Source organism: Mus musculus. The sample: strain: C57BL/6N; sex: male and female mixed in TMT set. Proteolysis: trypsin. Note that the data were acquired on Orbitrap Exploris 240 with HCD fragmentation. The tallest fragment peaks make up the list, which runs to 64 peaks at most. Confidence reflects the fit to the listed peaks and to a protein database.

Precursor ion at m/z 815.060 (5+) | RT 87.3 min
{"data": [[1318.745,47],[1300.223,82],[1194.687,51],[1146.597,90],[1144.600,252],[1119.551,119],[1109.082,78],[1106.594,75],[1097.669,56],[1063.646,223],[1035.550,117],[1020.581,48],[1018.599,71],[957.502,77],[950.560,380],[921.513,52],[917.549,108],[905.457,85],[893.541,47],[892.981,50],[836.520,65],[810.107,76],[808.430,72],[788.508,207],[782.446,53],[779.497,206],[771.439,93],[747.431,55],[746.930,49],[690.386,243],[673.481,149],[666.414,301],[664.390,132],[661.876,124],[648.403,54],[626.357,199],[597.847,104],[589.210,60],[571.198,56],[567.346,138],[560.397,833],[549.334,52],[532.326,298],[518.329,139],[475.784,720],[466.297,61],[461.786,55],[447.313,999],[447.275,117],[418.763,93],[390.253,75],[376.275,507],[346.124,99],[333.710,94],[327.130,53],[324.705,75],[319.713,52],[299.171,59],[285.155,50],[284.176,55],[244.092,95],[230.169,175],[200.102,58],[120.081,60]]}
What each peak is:
376.275: y1
447.313: y2
560.397: y3
673.481: y4
788.508: y5
917.549: y6
1018.599: y7
466.297: b2
567.346: b3
284.176: b3^2+
666.414: b4
333.710: b4^2+
779.497: b5
390.253: b5^2+
836.520: b6
418.763: b6^2+
893.541: b7
447.275: b7^2+
950.560: b8
475.784: b8^2+
1063.646: b9
532.326: b9^2+
1194.687: b10
597.847: b10^2+
626.357: b11^2+
661.876: b12^2+
690.386: b13^2+
746.930: b14^2+
782.446: b15^2+
549.334: b3-H2O
648.403: b4-H2O
324.705: b4-H2O^2+
200.102: int. AQ
244.092: int. DQ
285.155: int. IGGG
299.171: int. AQV
346.124: int. TED
230.169: tag ion
747.431: b14^2+ isotope
Best candidate: [TMT6plex]-HVTVIGGGLMGAGIAQVAAATGHTVVLVDQTEDILAK[TMT6plex] [0.99]
Mods: a TMT 6/10/11-plex tag on the N-terminus and a TMT 6/10/11-plex tag on K37 | Molecular formula: C174[13C]8H306N46[15N]2O54S | Calculated monoisotopic mass: 4070.2604 Da | Share of listed intensity explained: 78% | Bonds covered: 21 of 36 | Species: Mus musculus | Order taken from the database: H1-V2, Q16-Q30